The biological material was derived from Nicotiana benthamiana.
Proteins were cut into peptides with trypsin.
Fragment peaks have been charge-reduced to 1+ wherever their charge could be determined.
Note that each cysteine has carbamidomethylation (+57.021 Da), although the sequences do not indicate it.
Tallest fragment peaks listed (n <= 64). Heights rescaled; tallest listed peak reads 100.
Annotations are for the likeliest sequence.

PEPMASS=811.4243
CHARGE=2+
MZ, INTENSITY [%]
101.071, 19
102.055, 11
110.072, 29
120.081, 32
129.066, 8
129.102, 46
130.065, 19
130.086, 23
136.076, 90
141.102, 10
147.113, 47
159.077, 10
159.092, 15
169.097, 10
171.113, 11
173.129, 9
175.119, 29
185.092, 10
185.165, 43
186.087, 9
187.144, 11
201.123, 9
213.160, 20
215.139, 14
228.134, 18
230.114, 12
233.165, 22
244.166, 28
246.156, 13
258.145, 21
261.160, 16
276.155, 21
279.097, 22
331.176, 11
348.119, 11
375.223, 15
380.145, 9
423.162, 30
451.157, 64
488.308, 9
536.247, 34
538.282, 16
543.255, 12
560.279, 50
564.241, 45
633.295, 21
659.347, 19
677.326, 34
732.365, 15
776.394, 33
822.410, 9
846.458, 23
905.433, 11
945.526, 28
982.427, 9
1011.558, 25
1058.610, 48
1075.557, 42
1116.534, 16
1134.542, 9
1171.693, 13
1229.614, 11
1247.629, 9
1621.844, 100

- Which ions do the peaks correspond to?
  101.071 = imm Q, 102.055 = imm E, 110.072 = imm H, 129.102 = y1-H2O+, 130.086 = y1-NH3+, 147.113 = y1+, 258.145 = y2-H2O+, 276.155 = y2+, 375.223 = y3+, 423.162 = a4+, 451.157 = b4+, 488.308 = y4+, 536.247 = a5+, 564.241 = b5+, 677.326 = b6+, 776.394 = b7+, 846.458 = y7+, 905.433 = b8+, 945.526 = y8+, 1058.610 = y9+, 1116.534 = b10-H2O+, 1134.542 = b10+, 1171.693 = y10+, 1229.614 = b11-H2O+, 1247.629 = b11+, 1621.844 = prec+

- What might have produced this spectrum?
  (pyro)-QSDHILVEQTLVEK
ID confidence: 0.99
Also possible: -

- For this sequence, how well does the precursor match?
  With a calculated m/z of 811.4252, the error comes to -1.1 ppm.

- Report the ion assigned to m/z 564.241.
  What appears at m/z 564.241 is b5+, namely the first 5 residues (QSDHI), charge 1+.

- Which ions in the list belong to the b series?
  b4, b5, b6, b7, b8, b10 and b11.